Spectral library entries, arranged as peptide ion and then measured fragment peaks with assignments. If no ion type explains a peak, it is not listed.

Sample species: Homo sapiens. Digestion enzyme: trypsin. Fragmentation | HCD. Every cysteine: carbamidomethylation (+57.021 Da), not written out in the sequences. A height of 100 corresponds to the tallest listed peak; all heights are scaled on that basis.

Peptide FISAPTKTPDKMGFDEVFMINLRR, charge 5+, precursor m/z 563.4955
104.0529,"4" imm(M)
120.0807,"100" imm(F)
131.0812,"27" int(SA-CO)
159.0761,"10" int(SA)
171.1124,"8" int(PT-CO)
175.1186,"7" y1
183.1124,"11" int(IS-H2O)
199.1074,"6" int(PT)
201.1227,"12" int(IS)
229.1172,"4" int(EV)
230.1490,"5" int(TK)
233.1641,"62" a2
261.1590,"9" b2
327.2022,"8" int(PTK)
428.2488,"5" int(PTKT)
475.2720,"8" y7 2+
524.8079,"5" y8 2+
589.3264,"8" y9 2+
646.8409,"7" y10 2+
656.6639,"7" y16 3+
656.9979,"12" y16 3+ iso1
690.3463,"8" y17 3+
690.6799,"12" y17 3+ iso1
720.3757,"5" y11 2+
748.8856,"27" y12 2+
766.7288,"8" y19 3+
799.0798,"21" y20 3+
814.4045,"17" y13 2+
878.4559,"6" y14 2+
984.4935,"15" y16 2+
1035.0172,"4" y17 2+
1035.5148,"7" y17 2+ iso1
Confidence in the match: confident

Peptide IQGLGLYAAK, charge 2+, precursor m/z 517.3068
129.1026,"20" y1-H2O
130.0866,"11" y1-NH3
136.0760,"10" imm(Y)
143.1180,"6" int(GL-CO)
147.1130,"23" y1
171.1133,"5" int(GL)
186.0876,"7" int(QG)
214.1544,"5" a2
218.1503,"13" y2
225.1237,"24" b2-NH3
228.1348,"7" int(GLG)
242.1500,"40" b2
282.1460,"6" b3-NH3
289.1873,"25" y3
299.1719,"22" b3
334.1776,"4" int(GLY)
341.2193,"5" int(GLGL)
384.2613,"4" a4
405.2151,"5" int(GLYA)
412.2556,"4" b4
452.2513,"38" y4
565.3354,"7" y5
622.3572,"36" y6
735.4426,"9" y7
792.4624,"100" y8
903.4957,"29" y9-NH3
920.5170,"10" y9
Confidence in the match: confident

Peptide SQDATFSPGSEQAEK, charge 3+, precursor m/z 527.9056
120.0808,"28" imm(F)
129.1022,"7" y1-H2O
130.0862,"6" y1-NH3
147.1126,"9" y1
155.0813,"8" int(PG)
157.0970,"5" int(SP-CO)
185.0917,"4" int(SP)
187.0709,"4" int(DA)
199.0711,"4" b2-NH3
216.0977,"16" b2
242.1132,"7" int(SPG)
244.0927,"4" int(QD)
258.1443,"5" y2-H2O
270.1079,"9" int(DAT-H2O)
276.1552,"5" y2
288.1186,"7" int(DAT)
314.0961,"3" b3-NH3
331.1241,"13" b3
347.1917,"8" y3
371.1549,"6" int(PGSE)
402.1615,"6" b4
414.1989,"11" y8-H2O 2+
423.2027,"100" y8 2+
466.7188,"8" y9 2+
475.2532,"9" y4
485.1975,"13" b5-H2O
499.2128,"6" int(PGSEQ)
503.2094,"9" b5
570.2512,"7" int(PGSEQA)
604.2911,"8" y5
632.2664,"13" b6-H2O
650.2767,"6" b6
691.3238,"22" y6
719.2987,"5" b7-H2O
730.3330,"5" y7-H2O
748.3456,"62" y7
827.3887,"8" y8-H2O
845.3981,"71" y8
932.4319,"9" y9
Confidence in the match: confident

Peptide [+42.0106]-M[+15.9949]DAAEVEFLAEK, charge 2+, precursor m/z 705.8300
120.0812,"38" imm(F)
129.1026,"27" y1-H2O
130.0869,"16" y1-NH3
147.1130,"29" y1
159.0767,"3" int(DA-CO)
162.0588,"6" a1
187.0726,"6" int(DA)
190.0536,"100" b1
201.0879,"8" int(AE)
201.1242,"4" int(EV-CO)
229.1194,"3" int(EV)
241.0831,"5" b2-CH4SO
258.1436,"13" y2-H2O
272.1256,"4" int(AAE)
276.1559,"4" y2
305.0806,"73" b2
347.1931,"8" y3
376.1186,"38" b3
447.1545,"7" b4
460.2744,"7" y4
576.1923,"5" b5
607.3432,"14" y5
736.3901,"18" y6
835.4521,"17" y7
964.5037,"20" y8
1035.5454,"29" y9
1221.6051,"31" y11
Confidence in the match: confident